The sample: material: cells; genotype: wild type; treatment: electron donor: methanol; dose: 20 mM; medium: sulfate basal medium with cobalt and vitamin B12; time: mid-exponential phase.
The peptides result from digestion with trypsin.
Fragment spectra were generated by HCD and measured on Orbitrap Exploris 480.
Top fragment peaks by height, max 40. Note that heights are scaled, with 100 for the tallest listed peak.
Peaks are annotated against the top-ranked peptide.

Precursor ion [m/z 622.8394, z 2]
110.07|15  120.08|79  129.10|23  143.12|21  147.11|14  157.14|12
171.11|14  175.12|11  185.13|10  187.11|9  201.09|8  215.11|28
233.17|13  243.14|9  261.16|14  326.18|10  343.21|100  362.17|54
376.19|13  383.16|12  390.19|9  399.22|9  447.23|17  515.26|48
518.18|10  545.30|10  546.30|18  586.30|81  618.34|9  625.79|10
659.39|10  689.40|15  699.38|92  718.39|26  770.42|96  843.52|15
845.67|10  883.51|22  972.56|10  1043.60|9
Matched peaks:
120.08: imm. F
157.14: internal LA-CO
175.12: y(1)
185.13: internal LA
187.11: a(2)
215.11: b(2)
233.17: internal FL-CO
261.16: internal FL
326.18: y(3)-NH3
343.21: y(3)
362.17: b(3)
447.23: internal DFLA
515.26: y(5)
546.30: b(5)
586.30: y(6)
659.39: b(6)
699.38: y(7)
770.42: y(8)
883.51: y(9)
ID: VDFLALAGDPAR (confidence 0.99)
Chemical formula: C56H89N15O17
Calculated mass: 1243.6561 Da
Precursor mass error: +6.6 ppm
Matched intensity: 73%
Neutral mass: 1243.664 Da
Stretches of unproven order: V1-D2, G8-D9, P10-A11